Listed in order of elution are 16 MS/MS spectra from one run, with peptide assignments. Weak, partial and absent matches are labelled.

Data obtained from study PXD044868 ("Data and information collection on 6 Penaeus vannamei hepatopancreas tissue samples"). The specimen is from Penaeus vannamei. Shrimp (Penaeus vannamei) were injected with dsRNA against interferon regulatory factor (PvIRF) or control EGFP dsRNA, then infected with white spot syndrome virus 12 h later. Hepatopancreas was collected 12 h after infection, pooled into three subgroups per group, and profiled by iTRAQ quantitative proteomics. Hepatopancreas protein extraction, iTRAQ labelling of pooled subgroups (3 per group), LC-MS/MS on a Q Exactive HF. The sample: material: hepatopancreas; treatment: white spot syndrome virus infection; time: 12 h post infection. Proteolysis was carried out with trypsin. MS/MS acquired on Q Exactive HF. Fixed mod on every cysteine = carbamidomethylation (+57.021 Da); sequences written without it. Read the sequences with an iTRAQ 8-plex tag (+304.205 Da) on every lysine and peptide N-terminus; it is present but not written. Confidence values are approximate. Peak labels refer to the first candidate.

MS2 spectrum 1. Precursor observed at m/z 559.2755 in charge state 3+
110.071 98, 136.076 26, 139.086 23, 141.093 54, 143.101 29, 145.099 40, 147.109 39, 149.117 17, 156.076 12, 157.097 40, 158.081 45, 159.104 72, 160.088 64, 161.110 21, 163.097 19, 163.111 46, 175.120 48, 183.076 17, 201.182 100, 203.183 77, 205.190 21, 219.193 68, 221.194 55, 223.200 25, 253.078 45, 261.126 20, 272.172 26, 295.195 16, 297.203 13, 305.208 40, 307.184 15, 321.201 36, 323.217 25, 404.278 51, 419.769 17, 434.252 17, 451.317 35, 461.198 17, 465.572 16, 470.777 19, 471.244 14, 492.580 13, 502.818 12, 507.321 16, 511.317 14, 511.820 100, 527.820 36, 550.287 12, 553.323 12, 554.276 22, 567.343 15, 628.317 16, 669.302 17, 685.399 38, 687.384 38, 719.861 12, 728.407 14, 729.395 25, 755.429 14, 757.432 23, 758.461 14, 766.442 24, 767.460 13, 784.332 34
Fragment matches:
175.12,y(1) +R
554.28,y(4) +NQH
669.30,y(5) +D
784.33,y(6) +D
461.20,y(7)²⁺ +H
404.28,b(1) +V
567.34,b(2) +Y
755.43,b(4) +TS
110.07,immonium H
136.08,immonium Y
Match: VYTSHDDNQHR, 90%

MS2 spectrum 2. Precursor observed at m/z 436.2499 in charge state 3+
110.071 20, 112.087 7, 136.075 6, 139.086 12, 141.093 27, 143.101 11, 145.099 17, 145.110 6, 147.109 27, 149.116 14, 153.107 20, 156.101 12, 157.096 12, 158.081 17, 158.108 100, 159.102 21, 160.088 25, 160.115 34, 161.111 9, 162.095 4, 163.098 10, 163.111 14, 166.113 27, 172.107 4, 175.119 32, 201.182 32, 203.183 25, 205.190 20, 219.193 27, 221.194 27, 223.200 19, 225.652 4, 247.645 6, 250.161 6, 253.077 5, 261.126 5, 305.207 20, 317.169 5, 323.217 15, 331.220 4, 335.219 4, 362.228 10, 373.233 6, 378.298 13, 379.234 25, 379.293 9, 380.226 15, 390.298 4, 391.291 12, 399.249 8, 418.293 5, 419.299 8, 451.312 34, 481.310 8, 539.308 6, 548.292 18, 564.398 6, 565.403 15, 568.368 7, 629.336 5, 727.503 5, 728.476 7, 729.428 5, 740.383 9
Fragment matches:
175.12,y(1) +R
331.22,y(2) +R
166.11,y(2)²⁺
380.23,y(6)²⁺
362.23,b(1) +G
548.29,b(3) +AD
629.34,y(5)-NH3
112.09,immonium R-NH3
Match: GADITVDRR, 35%

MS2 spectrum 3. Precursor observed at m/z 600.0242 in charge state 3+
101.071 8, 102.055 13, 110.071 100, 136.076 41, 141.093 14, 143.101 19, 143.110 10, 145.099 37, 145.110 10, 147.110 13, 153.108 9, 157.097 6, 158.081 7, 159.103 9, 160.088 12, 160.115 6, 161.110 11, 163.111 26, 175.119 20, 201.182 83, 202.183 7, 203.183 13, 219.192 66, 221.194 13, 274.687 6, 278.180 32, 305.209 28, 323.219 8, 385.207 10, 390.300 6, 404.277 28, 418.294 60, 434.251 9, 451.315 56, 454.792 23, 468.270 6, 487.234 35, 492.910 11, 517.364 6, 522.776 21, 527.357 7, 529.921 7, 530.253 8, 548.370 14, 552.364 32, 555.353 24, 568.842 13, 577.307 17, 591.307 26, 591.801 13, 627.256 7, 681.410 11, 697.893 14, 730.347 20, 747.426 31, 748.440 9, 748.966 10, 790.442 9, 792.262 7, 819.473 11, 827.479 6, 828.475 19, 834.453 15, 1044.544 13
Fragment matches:
175.12,y(1) +R
454.79,y(5)²⁺
697.89,y(9)²⁺
404.28,b(1) +V
517.36,b(2) +I
102.06,immonium E
Match: VIEEDKVTTR, 30%

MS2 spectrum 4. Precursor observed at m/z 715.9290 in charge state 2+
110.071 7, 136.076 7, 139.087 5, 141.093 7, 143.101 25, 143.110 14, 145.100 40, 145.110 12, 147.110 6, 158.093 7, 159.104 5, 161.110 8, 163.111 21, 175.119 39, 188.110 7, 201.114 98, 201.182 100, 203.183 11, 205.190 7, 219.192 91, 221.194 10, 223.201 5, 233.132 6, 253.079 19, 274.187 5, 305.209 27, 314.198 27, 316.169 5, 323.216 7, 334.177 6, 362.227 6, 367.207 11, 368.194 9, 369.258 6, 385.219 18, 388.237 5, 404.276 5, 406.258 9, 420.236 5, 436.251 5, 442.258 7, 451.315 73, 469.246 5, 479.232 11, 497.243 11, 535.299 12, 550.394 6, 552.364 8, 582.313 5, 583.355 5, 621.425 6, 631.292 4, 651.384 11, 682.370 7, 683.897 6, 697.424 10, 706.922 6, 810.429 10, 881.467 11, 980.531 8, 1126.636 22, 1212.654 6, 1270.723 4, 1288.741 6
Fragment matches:
451.32,y(1) +K
550.39,y(2) +V
621.43,y(3) +A
406.26,b(1) +T
535.30,b(2) +E
682.37,b(3) +F
810.43,b(4) +Q
881.47,b(5) +A
980.53,b(6) +V
706.92,precursor-H2O²⁺
Match: TEFQAVK, 80%

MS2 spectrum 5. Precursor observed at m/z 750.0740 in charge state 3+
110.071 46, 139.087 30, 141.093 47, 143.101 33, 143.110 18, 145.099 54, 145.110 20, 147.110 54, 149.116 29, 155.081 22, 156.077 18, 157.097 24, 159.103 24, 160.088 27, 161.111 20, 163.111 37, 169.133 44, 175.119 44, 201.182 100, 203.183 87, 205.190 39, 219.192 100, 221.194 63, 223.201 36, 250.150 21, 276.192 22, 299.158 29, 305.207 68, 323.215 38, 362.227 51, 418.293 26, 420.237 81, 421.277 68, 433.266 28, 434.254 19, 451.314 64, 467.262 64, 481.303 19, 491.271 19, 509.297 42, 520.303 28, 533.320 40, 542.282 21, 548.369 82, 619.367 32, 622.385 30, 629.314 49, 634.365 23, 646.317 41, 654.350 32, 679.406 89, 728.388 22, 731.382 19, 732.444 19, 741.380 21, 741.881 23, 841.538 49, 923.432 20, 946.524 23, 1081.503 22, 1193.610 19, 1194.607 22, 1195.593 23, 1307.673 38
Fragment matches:
451.31,y(1) +K
548.37,y(2) +P
841.54,y(5) +PPV
421.28,y(5)²⁺
923.43,b(8)
1081.50,b(10) +TG
Match: SSDGSGGATGPVEPPVPK selected as M+1, 75%

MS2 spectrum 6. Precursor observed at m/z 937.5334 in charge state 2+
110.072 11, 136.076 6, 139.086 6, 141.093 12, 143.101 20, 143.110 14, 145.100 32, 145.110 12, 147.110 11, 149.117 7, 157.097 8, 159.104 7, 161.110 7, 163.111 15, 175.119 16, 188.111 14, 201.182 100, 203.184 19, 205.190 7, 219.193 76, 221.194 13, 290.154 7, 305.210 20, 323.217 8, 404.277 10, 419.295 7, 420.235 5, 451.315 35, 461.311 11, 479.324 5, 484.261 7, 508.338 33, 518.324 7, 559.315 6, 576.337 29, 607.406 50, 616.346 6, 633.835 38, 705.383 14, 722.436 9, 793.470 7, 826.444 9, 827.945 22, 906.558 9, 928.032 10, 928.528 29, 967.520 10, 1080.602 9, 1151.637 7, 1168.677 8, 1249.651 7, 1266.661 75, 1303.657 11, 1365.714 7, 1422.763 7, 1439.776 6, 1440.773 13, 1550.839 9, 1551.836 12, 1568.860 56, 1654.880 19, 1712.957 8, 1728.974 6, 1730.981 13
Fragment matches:
451.32,y(1) +K
508.34,y(2) +G
607.41,y(3) +V
722.44,y(4) +D
793.47,y(5) +A
906.56,y(6) +L
1168.68,y(8) +YV
461.31,b(1) +R
576.34,b(2) +D
705.38,b(3) +E
967.52,b(5) +YV
484.26,b(5)²⁺
1080.60,b(6) +L
1151.64,b(7) +A
1266.66,b(8) +D
633.84,b(8)²⁺
1365.71,b(9) +V
1422.76,b(10) +G
559.32,b(2)-NH3
1249.65,b(8)-NH3
928.03,precursor-H2O²⁺
928.53,precursor-NH3²⁺
136.08,immonium Y
305.21,intact tag
Match: RDEYVLADVGK selected as M+1, 99%

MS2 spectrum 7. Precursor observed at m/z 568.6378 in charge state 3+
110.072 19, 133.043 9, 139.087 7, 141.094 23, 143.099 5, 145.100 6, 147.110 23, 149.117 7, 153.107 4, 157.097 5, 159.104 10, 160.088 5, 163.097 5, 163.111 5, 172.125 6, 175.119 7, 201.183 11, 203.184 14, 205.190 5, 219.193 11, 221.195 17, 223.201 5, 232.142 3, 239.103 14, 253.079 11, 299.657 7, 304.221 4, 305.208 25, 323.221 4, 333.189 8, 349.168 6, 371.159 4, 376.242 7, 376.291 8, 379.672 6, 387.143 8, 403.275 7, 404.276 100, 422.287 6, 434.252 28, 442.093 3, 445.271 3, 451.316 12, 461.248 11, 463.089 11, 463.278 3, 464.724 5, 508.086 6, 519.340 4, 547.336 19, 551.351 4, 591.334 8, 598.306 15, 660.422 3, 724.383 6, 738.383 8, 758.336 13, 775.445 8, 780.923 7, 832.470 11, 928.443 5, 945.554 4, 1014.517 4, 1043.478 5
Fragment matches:
175.12,y(1) +R
232.14,y(2) +G
333.19,y(3) +T
461.25,y(4) +Q
598.31,y(5) +H
299.66,y(5)²⁺
758.34,y(6) +C
379.67,y(6)²⁺
928.44,y(8) +GL
464.72,y(8)²⁺
1043.48,y(9) +D
434.25,b(1) +E
547.34,b(2) +I
660.42,b(3) +L
775.45,b(4) +D
832.47,b(5) +G
945.55,b(6) +L
371.16,y(6)-NH3²⁺
519.34,a(2)
110.07,immonium H
133.04,immonium C(cam)
Match: EILDGLCHQTGR selected as M+1, 99%

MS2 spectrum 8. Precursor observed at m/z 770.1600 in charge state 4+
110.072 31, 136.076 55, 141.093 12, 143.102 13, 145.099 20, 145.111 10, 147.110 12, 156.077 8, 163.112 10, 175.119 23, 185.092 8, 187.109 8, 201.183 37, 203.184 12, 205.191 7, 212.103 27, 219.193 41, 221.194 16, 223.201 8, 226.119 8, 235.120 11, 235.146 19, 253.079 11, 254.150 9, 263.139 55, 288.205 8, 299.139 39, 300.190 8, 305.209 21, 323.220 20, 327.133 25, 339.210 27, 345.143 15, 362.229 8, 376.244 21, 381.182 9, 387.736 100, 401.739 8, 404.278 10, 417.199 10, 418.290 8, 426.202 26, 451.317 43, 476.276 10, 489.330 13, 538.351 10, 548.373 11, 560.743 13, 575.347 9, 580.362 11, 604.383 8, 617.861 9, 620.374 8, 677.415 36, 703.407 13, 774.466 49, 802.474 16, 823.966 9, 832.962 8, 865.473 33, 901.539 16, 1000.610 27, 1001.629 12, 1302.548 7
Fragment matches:
451.32,y(1) +K
580.36,y(2) +E
677.42,y(3) +P
339.21,y(3)²⁺
774.47,y(4) +P
387.74,y(4)²⁺
362.23,b(1) +G
476.28,b(2) +N
575.35,b(3) +V
703.41,b(4) +Q
802.47,b(5) +V
901.54,b(6) +V
1000.61,b(7) +V
617.86,b(9)²⁺ +PH
832.96,b(13)²⁺
823.97,b(13)-H2O²⁺
110.07,immonium H
136.08,immonium Y
Match: GNVQVVVPHLTESYGSSQDPPEK selected as M+2, 95%

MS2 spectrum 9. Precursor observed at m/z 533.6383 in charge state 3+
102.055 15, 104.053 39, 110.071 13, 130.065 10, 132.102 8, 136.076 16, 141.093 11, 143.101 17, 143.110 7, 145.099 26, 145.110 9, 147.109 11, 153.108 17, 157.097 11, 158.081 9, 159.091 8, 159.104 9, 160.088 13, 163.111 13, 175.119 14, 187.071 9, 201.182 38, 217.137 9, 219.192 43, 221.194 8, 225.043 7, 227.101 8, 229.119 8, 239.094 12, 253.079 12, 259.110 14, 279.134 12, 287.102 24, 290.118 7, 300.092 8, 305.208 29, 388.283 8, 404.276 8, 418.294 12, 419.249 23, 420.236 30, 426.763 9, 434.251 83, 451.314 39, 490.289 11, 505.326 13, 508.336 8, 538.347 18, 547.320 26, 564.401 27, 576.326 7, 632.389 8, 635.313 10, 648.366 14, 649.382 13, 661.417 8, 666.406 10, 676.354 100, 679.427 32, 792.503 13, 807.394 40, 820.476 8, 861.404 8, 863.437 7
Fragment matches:
132.10,y(1) +L
564.40,y(2) +K
679.43,y(3) +D
792.50,y(4) +I
419.25,b(1) +N
490.29,b(2) +A
547.32,b(3) +G
676.35,b(4) +E
807.39,b(5) +M
661.42,y(3)-H2O
102.06,immonium E
104.05,immonium M
Match: NAGEMIDKL, 99%

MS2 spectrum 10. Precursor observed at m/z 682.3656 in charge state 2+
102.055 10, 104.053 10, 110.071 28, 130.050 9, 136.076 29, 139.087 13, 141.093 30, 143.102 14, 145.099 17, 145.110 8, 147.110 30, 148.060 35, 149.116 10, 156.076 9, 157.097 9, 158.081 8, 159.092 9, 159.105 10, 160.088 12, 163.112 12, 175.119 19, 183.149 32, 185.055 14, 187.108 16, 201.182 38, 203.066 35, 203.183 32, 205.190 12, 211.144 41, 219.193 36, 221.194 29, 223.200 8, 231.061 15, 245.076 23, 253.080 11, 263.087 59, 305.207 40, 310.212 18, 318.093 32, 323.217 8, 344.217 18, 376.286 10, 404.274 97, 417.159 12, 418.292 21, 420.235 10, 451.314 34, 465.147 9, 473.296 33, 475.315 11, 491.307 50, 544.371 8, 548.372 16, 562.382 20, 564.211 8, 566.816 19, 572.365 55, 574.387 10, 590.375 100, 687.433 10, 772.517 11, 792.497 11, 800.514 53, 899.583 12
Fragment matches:
148.06,y(1) +E
263.09,y(2) +D
465.15,y(4) +SD
564.21,y(5) +V
404.27,b(1) +V
491.31,b(2) +S
590.38,b(3) +V
687.43,b(4) +P
800.51,b(5) +I
899.58,b(6) +V
130.05,y(1)-H2O
245.08,y(2)-H2O
473.30,b(2)-H2O
572.37,b(3)-H2O
376.29,a(1)
562.38,a(3)
772.52,a(5)
310.21,int. VPI
318.09,int. SDD
417.16,int. VSDD
102.06,immonium E
Match: VSVPIVSDDE, 99%

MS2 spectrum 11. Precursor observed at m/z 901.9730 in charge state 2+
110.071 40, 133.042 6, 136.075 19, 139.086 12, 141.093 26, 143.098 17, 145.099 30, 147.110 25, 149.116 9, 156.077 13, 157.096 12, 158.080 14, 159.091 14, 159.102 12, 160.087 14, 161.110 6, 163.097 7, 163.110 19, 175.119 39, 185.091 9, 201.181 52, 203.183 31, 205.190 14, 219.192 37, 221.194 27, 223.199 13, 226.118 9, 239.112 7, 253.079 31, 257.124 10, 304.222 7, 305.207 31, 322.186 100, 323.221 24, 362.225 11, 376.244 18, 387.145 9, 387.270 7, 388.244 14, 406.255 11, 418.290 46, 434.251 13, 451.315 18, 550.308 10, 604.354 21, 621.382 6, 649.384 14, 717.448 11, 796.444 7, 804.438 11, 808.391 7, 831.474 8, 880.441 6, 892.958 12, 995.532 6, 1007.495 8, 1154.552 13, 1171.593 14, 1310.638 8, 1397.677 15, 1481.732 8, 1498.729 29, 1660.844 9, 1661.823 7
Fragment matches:
175.12,y(1) +R
322.19,y(2) +F
808.39,y(7)
1007.50,y(9) +AQ
1154.55,y(10) +F
1310.64,y(12) +GV
1397.68,y(13) +S
406.26,b(1) +T
550.31,b(3) +SG
649.38,b(4) +V
796.44,b(5) +F
995.53,b(7) +AQ
1481.73,b(12)
621.38,a(4)
892.96,precursor-H2O²⁺
Match: TSGVFAQNVASDFR, 99%

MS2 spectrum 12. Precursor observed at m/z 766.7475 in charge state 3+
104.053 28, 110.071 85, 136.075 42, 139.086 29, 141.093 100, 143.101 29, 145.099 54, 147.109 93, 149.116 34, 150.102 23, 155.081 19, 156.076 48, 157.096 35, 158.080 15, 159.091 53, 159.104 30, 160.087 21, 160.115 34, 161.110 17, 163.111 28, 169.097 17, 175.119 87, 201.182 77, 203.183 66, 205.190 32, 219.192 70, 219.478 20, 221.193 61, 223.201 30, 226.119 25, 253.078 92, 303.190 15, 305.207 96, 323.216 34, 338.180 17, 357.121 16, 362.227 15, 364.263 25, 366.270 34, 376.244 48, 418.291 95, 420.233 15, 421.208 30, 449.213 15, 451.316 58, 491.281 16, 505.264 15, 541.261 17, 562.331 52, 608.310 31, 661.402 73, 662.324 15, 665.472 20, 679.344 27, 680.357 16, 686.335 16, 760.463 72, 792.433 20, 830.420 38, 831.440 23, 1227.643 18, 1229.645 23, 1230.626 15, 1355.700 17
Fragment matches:
156.08,y(1) +H
662.32,y(5)
830.42,y(7) +PA
376.24,b(1) +A
562.33,b(2) +W
661.40,b(3) +V
760.46,b(4) +V
110.07,immonium H
159.09,immonium W
Match: AWVVPAPGASLDPAHIQQH, 70%

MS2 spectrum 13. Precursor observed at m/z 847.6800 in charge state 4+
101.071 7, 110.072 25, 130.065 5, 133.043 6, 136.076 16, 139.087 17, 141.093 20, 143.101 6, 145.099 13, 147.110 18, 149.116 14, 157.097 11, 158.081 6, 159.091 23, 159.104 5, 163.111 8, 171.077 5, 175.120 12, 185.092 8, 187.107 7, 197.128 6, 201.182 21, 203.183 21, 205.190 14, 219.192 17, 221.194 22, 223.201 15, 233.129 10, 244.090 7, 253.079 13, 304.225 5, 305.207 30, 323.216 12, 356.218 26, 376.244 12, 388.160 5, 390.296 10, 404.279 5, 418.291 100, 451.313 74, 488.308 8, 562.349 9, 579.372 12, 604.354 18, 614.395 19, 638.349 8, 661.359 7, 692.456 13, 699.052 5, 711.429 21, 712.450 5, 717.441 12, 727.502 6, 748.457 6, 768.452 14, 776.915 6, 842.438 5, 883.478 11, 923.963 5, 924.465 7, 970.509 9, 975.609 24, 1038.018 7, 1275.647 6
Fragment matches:
451.31,y(1) +K
711.43,y(3) +PY
356.22,y(3)²⁺
768.45,y(4) +G
883.48,y(5) +N(+0.98)
970.51,y(6) +S
418.29,b(1) +I
727.50,b(4) +PVI
776.92,b(12)²⁺
842.44,b(13)²⁺ +M
923.96,b(14)²⁺ +Y
1038.02,b(16)²⁺ +ID
390.30,a(1)
101.07,immonium Q
110.07,immonium H
133.04,immonium C(cam)
136.08,immonium Y
924.47,b(14)²⁺ M+1
Match: IPVICGANTGQHMYIDVDQSN(+0.98)GPYK selected as M+1, 90%

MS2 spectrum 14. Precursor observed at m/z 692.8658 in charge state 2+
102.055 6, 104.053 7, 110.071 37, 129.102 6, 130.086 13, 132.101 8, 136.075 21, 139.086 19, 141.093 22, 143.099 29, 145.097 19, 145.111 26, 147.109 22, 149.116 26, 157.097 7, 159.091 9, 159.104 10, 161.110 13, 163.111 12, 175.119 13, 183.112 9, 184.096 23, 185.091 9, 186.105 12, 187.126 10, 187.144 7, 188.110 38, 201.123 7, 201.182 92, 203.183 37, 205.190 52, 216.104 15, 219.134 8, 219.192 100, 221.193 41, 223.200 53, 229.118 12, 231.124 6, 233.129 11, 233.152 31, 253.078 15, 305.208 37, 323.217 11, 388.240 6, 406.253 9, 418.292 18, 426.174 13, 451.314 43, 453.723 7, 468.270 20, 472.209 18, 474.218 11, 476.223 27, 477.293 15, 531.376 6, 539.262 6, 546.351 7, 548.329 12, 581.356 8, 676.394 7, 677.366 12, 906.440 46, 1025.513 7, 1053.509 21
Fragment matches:
132.10,y(1) +L
233.15,y(2) +T
406.25,b(1) +T
477.29,b(2) +A
548.33,b(3) +A
677.37,b(4) +E
906.44,b(6) +ND
1053.51,b(7) +F
1025.51,a(7)
102.06,immonium E
305.21,intact tag
Match: TAAENDFVTL, 90%

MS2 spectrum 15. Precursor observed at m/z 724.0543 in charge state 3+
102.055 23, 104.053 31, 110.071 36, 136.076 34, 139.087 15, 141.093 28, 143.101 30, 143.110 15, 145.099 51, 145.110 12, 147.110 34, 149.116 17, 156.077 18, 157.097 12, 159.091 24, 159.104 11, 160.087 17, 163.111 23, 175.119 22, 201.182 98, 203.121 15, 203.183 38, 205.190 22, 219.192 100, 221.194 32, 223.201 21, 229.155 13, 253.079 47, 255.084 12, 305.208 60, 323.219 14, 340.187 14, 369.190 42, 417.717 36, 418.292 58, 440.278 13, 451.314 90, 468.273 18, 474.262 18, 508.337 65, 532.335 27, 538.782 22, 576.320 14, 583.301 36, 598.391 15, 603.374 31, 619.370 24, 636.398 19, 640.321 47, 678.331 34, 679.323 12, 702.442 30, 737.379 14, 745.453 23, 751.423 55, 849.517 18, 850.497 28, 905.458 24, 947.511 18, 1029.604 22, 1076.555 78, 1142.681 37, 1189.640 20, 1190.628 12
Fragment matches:
451.31,y(1) +K
508.34,y(2) +G
636.40,y(3) +Q
751.42,y(4) +D
850.50,y(5) +V
468.27,b(1) +Y
583.30,b(2) +N(+0.98)
640.32,b(3) +G
737.38,b(4) +P
947.51,b(6) +PL
1076.56,b(7) +E
1189.64,b(8) +I
619.37,y(3)-NH3
440.28,a(1)
340.19,int. PLE
102.06,immonium E
104.05,immonium M
136.08,immonium Y
Match: YN(+0.98)GPPLEIMVDQGK, 99%

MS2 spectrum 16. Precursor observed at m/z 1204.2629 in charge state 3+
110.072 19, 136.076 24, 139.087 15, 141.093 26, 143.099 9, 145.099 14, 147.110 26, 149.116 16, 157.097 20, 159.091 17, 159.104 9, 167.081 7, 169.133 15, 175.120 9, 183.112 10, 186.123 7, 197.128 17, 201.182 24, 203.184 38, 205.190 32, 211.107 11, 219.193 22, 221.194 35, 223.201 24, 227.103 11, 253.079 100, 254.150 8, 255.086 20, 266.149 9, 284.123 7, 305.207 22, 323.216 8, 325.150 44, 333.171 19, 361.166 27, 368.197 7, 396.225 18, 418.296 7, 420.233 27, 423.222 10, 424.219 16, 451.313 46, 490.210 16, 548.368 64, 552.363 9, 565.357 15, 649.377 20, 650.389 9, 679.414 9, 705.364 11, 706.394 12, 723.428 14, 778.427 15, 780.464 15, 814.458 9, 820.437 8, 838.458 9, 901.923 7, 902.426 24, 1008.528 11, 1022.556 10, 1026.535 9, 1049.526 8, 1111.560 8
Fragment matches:
451.31,y(1) +K
548.37,y(2) +P
679.41,y(3) +M
780.46,y(4) +T
778.43,b(5)
1026.54,b(7) +TF
838.46,y(13)-H2O²⁺
1008.53,b(7)-H2O
159.09,immonium W
Match: GSTLDTFTWNDMNEPSVFSGPEITMPK selected as M+1, 50%; else GSTLDTFTWN(+0.98)DMNEPSVFSGPEITMPK, 5%